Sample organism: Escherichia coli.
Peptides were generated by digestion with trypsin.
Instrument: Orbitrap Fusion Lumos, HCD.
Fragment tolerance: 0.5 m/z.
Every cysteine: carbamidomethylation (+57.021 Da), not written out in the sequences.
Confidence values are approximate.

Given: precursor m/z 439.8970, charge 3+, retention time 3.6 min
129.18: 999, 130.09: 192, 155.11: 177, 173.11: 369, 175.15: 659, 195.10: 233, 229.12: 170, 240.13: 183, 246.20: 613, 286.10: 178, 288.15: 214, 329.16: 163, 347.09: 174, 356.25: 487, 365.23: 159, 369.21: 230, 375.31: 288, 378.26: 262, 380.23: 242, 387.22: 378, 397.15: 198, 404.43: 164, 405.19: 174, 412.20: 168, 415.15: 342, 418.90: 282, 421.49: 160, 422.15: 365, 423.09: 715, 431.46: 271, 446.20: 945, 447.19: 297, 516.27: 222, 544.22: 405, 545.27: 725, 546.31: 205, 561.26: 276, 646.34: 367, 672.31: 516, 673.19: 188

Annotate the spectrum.
y1 = 175.15, y2 = 246.20, y3 = 375.31, y4 = 446.20, y5 = 545.27, y6 = 646.34, b2 = 286.10, b3 = 415.15, b4 = 544.22, b5 = 672.31, y2-NH3 = 229.12, b3-H2O = 397.15, b6-H2O^2 = 378.26, a1 = 129.18, a4 = 516.27, a3 or b6^2 = 387.22, y4 M+1 = 447.19, y5 M+1 = 546.31, b5 M+1 = 673.19

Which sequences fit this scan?
REEEKTVAEAR - 99%

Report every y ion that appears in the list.
y1, y2, y3, y4, y5 and y6.

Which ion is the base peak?
At m/z 129.18 the ion is a1, which denotes the first residue (R), charge 1+, minus CO.